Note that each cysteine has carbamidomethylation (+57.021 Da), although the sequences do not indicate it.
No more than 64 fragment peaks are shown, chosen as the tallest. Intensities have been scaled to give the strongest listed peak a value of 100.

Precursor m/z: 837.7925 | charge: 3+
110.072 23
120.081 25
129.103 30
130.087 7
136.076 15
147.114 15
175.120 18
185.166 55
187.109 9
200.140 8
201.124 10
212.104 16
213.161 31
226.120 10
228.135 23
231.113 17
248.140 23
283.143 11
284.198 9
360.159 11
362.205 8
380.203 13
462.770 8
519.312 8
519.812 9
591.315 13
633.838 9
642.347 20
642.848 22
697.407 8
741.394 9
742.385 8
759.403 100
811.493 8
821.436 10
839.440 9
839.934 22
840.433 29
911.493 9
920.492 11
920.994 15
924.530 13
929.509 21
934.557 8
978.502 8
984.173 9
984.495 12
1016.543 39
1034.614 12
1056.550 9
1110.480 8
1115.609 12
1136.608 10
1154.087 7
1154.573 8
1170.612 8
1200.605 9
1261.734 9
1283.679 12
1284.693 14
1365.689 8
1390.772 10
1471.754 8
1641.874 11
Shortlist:
1. LNGGKVQLNLMDLVSGIPATQSQK (secure)
PTMs: none
Calculated monoisotopic mass: 2510.3527 Da
Precursor error: +1.2 ppm
Source protein: Laminin subunit beta-3 (LAMB3, Q13751)
Observed mass: 2510.356 Da
Fragment matches:
129.10,y(1)-H2O
130.09,y(1)-NH3
147.11,y(1)
200.14,a(2)
228.14,b(2)
360.16,internal-LMD
362.21,y(3)
380.20,y(7)^2
462.77,b(9)^2
519.31,b(10)^2
519.81,b(10)^2+i
591.32,y(5)
633.84,b(12)-NH3^2
642.35,b(12)^2
642.85,b(12)^2+i
697.41,b(7)
741.39,y(7)-H2O
759.40,y(7)
911.49,y(9)-H2O
924.53,b(9)
929.51,y(9)
1016.54,y(10)
1115.61,y(11)
1283.68,b(12)
1284.69,b(12)+i

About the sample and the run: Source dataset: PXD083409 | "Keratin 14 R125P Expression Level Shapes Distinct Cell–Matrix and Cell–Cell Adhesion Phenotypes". The sample was obtained from Homo sapiens. The sample: material: integrin adhesion complexes from keratinocytes; time: 72 h culture; extract: DTBP-crosslinked integrin adhesion complex isolation, in-gel trypsin digestion. The protein sample was treated with trypsin for digestion. The instrument was Q Exactive HF.